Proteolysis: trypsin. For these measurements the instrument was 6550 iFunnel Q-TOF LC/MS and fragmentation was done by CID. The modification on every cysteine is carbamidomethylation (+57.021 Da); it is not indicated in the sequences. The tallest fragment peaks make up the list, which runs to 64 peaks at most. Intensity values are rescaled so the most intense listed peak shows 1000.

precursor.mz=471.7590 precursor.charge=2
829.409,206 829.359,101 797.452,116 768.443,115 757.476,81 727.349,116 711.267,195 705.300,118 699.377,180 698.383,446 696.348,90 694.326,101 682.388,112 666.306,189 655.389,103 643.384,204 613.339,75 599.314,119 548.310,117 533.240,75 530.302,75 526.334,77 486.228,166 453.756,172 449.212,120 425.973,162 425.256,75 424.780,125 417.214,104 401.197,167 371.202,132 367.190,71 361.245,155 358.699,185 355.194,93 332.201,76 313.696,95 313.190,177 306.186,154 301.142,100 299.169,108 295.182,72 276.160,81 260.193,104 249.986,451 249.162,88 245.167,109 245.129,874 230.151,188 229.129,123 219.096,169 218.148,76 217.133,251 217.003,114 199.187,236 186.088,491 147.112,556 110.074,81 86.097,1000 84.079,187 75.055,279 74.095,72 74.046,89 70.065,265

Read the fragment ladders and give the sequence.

The precursor ion at m/z 471.7590 carries charge 2+, so its neutral mass is 941.503 Da.

Starting from water plus a proton (19.018), the y series reads from the C-terminus:
y1 147.112: +128.094 = K
y3 371.202: +224.090 = a gap consistent with H + S
y4 486.228: +115.026 = D
y5 599.314: +113.086 = L/I
y6 698.383: +99.069 = V
y7 829.409: +131.026 = M
Between the last y ion and the whole peptide (MH+): 113.10 = L/I

That gives LMVLD<gap 224.090>K; these steps do not settle the rest. Mass does not tell L from I, so L stands for either.

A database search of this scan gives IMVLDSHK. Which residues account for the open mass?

SH accounts for the 224.090 gap (calc. 224.091).
Its calculated mass is 941.500 Da, and the precursor gives 941.503.

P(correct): 99%
Identified fragments: 147.112 is y1, 371.202 is y3, 486.228 is y4, 599.314 is y5, 698.383 is y6, 829.409 is y7, 245.129 is b2, 217.133 is a2, 84.079 is immonium K-NH3, 86.097 is immonium L/I, 110.074 is immonium H